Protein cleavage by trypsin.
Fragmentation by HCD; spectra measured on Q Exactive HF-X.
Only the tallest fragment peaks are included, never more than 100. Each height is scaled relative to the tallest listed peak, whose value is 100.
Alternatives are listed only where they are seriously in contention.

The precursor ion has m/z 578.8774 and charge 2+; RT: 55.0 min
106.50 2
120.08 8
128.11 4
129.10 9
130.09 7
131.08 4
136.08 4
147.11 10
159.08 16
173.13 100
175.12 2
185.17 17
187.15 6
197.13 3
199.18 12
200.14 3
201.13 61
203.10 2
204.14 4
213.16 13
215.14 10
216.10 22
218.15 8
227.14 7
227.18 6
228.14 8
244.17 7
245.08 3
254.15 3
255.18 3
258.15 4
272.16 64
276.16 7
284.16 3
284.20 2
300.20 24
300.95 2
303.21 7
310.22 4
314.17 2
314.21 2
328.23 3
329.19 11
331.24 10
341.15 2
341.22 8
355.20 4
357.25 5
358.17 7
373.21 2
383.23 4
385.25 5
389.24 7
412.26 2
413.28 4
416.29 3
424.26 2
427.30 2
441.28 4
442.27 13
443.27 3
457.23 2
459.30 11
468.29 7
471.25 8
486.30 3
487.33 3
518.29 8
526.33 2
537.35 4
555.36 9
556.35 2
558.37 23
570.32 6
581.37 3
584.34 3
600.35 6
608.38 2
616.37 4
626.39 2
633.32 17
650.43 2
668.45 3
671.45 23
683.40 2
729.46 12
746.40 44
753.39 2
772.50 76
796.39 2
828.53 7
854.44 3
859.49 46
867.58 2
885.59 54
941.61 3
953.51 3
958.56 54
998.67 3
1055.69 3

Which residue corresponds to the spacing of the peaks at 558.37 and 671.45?
They sit 113.08 apart, and that matches leucine or isoleucine (L/I) (residue mass 113.08).

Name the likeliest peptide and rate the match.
{"TGIITIVQIAK": "very strong, 99%"}

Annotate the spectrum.
- y1-H2O, 129.10
- y1-NH3, 130.09
- a2, 131.08
- y1, 147.11
- b2, 159.08
- y2-H2O, 200.14
- y2-NH3, 201.13
- y2, 218.15
- a3, 244.17
- b3-H2O, 254.15
- b3, 272.16
- internal GII, 284.20
- internal IIT-H2O, 310.22
- y3-NH3, 314.21
- internal IIT, 328.23
- y3, 331.24
- internal IVQ, 341.22
- a4, 357.25
- b4, 385.25
- internal VQIA, 412.26
- internal ITIV, 427.30
- y4-H2O, 441.28
- y4-NH3, 442.27
- y4, 459.30
- b5-H2O, 468.29
- b5, 486.30
- y5, 558.37
- b6-H2O, 581.37
- y6, 671.45
- y7, 772.50
- y8-H2O, 867.58
- y8, 885.59
- y9, 998.67
- y10, 1055.69